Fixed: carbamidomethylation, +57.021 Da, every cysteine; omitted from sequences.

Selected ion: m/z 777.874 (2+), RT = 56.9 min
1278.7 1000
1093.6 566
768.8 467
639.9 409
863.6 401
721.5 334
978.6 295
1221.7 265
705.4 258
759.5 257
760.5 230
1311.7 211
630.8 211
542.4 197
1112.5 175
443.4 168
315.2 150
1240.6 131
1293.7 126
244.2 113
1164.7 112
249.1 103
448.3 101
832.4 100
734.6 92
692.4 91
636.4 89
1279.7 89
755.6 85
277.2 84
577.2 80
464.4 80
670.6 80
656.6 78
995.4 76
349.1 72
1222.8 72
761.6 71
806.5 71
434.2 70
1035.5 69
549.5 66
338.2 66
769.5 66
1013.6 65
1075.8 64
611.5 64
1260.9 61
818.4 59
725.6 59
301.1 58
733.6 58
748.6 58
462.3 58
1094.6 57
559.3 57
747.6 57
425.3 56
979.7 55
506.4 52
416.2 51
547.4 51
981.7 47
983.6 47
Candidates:
  IYGGADN[Deamidated]GTYVQAPK	secure
From protein: Methyl-accepting chemotaxis protein McpB (mcpB, P39215); Order not fixed by the main ion series: P14-K15
Annotation:
  244.2 y2
  277.2 b2
  315.2 y3
  425.3 y4-H2O
  443.4 y4
  462.3 b5
  542.4 y5
  547.4 y10 2+
  549.5 a6
  559.3 b6-H2O
  611.5 y12 2+
  639.9 y13 2+
  692.4 b7
  705.4 y6
  721.5 y14 2+
  768.8 p-H2O 2+
  806.5 y7
  832.4 b9-H2O
  863.6 y8
  978.6 y9
  979.7 y9 13C
  995.4 b10-H2O
  1013.6 b10
  1093.6 y10
  1112.5 b11
  1164.7 y11
  1221.7 y12
  1240.6 b12
  1278.7 y13
  1279.7 y13 13C
  1293.7 b13-H2O
  1311.7 b13

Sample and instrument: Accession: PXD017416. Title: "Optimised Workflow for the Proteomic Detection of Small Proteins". Species of origin: Bacillus subtilis subsp. subtilis str. 168. Conditions of this sample: strain: 168 trp+; material: cells; extract: trypsin digest; method: LTQ Orbitrap Elite, CID. The proteins were cleaved with trypsin. The technique used to fragment the peptides was CID. Fragments were measured at unit resolution, so match them within 0.5 m/z.